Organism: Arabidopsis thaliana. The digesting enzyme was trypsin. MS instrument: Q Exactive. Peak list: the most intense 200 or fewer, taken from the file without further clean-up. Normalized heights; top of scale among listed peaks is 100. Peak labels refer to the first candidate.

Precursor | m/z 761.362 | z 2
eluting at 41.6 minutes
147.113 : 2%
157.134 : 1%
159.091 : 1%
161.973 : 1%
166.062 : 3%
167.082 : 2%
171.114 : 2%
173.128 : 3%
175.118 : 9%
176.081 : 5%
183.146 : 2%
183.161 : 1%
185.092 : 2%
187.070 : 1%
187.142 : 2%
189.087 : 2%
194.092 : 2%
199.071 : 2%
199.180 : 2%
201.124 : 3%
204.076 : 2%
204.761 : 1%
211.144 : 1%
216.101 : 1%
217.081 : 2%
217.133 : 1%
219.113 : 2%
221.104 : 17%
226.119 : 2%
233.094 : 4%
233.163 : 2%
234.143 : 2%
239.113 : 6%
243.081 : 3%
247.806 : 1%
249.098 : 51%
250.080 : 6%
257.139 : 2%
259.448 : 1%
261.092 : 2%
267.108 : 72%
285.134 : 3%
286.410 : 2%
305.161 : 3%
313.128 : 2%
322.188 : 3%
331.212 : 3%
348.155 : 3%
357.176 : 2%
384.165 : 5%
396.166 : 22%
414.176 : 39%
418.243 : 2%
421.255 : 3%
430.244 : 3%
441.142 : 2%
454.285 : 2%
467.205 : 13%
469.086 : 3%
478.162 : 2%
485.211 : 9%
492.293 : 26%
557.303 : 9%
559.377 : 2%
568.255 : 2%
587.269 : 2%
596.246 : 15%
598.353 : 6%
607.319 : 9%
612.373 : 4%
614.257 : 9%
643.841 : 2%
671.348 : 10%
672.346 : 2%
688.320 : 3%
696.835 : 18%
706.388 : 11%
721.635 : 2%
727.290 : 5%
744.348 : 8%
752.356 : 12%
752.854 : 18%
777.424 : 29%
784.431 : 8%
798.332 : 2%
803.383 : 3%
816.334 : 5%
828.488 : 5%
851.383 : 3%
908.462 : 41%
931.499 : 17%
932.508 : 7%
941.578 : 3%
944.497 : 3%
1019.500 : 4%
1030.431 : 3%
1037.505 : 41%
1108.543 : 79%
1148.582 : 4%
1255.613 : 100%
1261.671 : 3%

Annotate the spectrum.
175.118  y1
322.188  y2
421.255  y3
492.293  y4
607.319  y5
706.388  y6
777.424  y7
908.462  y8
1037.505  y9
1108.543  y10
1255.613  y11
696.835  y12^2+
267.108  b2
414.176  b3
485.211  b4
614.257  b5
816.334  b7
1030.431  b9
305.161  y2-17
1019.500  y9-18
688.320  y12-17^2+
249.098  b2-18
396.166  b3-18
467.205  b4-18
596.246  b5-18
727.290  b6-18
239.113  a2
752.356  parent-18^2+
752.854  parent-17^2+
171.114  AV internal
187.070  DA internal
219.113  FA internal
233.094  EM-28 internal
243.081  EM-18 internal
257.139  HF-28 internal
261.092  EM internal
285.134  HF internal
348.155  FAE internal
357.176  AVDA internal

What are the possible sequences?
  EHFAEMAVDAVFR, probability 99%

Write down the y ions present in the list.
y1, y2, y3, y4, y5, y6, y7, y8, y9, y10, y11 and y12.

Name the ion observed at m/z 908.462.
The ion at m/z 908.462 is y8, corresponding to the last 8 residues (MAVDAVFR), charge 1+.